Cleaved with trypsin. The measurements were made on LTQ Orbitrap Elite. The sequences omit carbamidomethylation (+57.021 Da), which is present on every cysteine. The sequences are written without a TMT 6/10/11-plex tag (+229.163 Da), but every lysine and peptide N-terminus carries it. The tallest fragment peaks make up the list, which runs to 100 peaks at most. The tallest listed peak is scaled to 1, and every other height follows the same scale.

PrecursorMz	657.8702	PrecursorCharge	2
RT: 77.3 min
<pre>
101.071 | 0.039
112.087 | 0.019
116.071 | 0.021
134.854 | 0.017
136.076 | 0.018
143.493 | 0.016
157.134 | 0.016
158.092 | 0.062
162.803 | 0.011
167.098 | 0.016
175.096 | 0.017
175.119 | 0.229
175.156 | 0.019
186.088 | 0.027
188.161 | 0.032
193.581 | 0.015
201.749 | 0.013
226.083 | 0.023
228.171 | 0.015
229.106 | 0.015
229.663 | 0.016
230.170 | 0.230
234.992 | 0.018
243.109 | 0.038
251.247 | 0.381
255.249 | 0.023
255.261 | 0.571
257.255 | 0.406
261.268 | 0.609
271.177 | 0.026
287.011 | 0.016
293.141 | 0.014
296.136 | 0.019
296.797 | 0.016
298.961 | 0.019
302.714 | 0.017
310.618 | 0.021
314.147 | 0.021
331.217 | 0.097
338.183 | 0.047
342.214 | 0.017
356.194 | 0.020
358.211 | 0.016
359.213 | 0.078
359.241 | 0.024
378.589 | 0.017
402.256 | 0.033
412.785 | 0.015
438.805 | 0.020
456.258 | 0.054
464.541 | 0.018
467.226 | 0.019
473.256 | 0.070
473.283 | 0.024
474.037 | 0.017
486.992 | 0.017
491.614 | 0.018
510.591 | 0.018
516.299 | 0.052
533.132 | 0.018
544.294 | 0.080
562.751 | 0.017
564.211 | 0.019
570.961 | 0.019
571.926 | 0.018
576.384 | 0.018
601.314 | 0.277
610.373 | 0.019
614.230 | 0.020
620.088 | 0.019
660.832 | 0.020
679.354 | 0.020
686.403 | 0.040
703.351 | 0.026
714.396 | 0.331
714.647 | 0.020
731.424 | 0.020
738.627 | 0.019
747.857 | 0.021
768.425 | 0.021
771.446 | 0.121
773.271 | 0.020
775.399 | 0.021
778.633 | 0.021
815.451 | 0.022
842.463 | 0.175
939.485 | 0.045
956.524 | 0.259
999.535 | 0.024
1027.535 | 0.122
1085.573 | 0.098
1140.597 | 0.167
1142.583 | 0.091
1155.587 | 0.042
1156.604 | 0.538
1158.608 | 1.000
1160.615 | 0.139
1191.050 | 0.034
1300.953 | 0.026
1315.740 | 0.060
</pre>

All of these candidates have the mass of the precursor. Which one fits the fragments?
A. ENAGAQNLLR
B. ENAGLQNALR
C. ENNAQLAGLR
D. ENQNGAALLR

B: ENAGLQNALR. How many b and y ions match? 8 for A, 12 for B, 5 for C and 6 for D.

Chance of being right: 99%
Fragment annotation: 101.071 is imm. Q | 112.087 is imm. R-NH3 | 158.092 is y_1-NH3 | 175.119 is y_1 | 230.170 is intact tag | 243.109 is int NAG | 271.177 is y_2-NH3 | 314.147 is int QNA | 331.217 is a_1 | 342.214 is y_3-NH3 | 356.194 is int LQN | 359.213 is b_1 | 359.241 is y_3 | 456.258 is y_4-NH3 | 473.256 is b_2 | 473.283 is y_4 | 516.299 is a_3 | 544.294 is b_3 | 601.314 is b_4 | 686.403 is a_5 | 714.396 is b_5 | 771.446 is y_7 | 842.463 is b_6 | 956.524 is y_9 | 999.535 is a_8 | 1027.535 is b_8